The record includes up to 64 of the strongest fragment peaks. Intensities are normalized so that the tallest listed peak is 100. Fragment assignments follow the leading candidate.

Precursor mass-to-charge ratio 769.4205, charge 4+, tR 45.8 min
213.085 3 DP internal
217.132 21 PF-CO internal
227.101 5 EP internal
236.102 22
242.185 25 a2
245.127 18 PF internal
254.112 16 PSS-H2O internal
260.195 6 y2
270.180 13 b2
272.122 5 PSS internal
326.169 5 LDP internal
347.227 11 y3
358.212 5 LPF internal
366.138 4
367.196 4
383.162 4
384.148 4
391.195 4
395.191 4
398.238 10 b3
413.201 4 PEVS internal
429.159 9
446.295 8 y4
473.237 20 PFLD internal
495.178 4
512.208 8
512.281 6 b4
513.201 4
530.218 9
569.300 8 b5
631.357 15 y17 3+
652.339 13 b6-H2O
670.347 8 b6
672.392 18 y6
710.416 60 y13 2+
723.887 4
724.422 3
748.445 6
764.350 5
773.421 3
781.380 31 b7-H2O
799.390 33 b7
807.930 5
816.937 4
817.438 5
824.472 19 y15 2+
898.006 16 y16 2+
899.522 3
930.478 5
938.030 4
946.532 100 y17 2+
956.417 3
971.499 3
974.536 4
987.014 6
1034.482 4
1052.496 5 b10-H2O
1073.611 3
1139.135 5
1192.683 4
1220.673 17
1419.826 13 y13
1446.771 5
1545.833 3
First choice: [Carbamidomethyl]-LVQNGTEPSSLPFLDPNARPLVPEVSIK
Reliability: more likely than not
Precursor neutral mass: 3073.653 Da

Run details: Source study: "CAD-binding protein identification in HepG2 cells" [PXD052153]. The sample material stems from Homo sapiens. Digestion enzyme: trypsin. How were the spectra acquired? On Q Exactive, using HCD.